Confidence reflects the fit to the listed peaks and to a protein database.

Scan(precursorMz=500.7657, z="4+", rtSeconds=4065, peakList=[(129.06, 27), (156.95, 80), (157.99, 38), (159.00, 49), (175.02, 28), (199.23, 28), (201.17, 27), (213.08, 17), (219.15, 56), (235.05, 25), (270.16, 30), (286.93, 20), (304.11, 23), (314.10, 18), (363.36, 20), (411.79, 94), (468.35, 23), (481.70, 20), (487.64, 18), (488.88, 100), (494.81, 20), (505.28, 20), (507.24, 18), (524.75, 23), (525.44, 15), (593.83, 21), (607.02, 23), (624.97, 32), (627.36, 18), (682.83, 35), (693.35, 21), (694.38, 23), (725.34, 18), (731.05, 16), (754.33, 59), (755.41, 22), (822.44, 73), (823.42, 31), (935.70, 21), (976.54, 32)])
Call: MSSFSPDSLLLPHRVWK
Confidence: 0.99
Mods: none
Calculated mass: 1999.0350 Da
Neutral mass: 1999.034 Da
Residues whose order the peaks leave open: M1-S2, S3-S5, S8-L10, H13-K17
Assignments: y5 = 725.34 | y5^2 = 363.36 | y6 = 822.44 | y7 = 935.70 | y10^2 = 624.97 | y11^2 = 682.83 | y12^2 = 731.05 | b2 = 219.15 | y1-H2O = 129.06 | b2-H2O = 201.17 | Imm-W = 159.00 | y6+i = 823.42

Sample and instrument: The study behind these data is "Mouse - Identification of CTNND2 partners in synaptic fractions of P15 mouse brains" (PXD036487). Sample: Mus musculus. Sample details: strain: Swiss; material: brain synaptic membrane fraction; time: postnatal day 15. Enzyme: trypsin. Spectra were recorded on Orbitrap Fusion using HCD fragmentation. Fragment m/z values are accurate only to about 0.5.